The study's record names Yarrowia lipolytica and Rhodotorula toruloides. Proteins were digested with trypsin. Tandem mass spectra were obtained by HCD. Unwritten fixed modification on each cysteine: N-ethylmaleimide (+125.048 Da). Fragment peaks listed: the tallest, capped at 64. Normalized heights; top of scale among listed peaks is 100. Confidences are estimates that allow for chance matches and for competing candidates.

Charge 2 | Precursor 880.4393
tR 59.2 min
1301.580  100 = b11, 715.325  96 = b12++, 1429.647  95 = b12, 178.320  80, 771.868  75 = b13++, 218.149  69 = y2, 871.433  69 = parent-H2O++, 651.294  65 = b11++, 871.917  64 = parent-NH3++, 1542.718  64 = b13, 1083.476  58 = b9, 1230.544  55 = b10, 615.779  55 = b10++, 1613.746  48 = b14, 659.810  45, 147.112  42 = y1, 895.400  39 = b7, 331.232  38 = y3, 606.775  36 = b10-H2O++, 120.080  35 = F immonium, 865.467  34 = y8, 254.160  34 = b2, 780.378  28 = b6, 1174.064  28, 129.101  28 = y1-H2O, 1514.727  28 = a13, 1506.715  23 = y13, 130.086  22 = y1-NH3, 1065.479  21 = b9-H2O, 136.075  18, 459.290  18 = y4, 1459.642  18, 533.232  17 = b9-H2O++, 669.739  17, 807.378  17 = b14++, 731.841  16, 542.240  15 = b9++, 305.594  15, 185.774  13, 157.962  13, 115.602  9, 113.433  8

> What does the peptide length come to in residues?
It has 15 residues.

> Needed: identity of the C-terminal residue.
Lysine, symbol K.

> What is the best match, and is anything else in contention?
* RPPWQDDSTFAQLAK (confidence 99%)

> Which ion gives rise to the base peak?
That peak, m/z 1301.580, is b11: the first 11 residues (RPPWQDDSTFA), charge 1+.

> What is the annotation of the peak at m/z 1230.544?
At m/z 1230.544 the ion is b10, which denotes the first 10 residues (RPPWQDDSTF), charge 1+.